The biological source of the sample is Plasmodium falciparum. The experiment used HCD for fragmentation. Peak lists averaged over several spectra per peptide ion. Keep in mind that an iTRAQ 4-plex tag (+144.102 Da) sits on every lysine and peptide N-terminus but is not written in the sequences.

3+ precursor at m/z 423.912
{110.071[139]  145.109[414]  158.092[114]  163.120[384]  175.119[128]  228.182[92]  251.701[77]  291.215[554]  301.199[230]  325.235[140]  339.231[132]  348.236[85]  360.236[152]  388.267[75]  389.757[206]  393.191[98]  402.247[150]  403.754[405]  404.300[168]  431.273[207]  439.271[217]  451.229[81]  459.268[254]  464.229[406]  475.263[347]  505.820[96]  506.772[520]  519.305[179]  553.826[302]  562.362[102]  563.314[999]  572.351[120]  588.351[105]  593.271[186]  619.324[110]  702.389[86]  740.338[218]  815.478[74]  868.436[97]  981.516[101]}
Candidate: LKFEAMSR (prob. 0.99)
Modified residues: only the fixed ones
Chemical formula: C51[13C]6H96N14[15N]2O14S
Calculated monoisotopic mass: 1268.7155 Da
Residues whose order the peaks leave open: M6-S7
Assignments: cleaved tag 145.11, y1-NH3+ 158.09, y1+ 175.12, b3++ 339.23, y3+ 393.19, b4++ 403.75, b5++ 439.27, y4+ 464.23, y7++ 506.77, y5+ 593.27, y6+ 740.34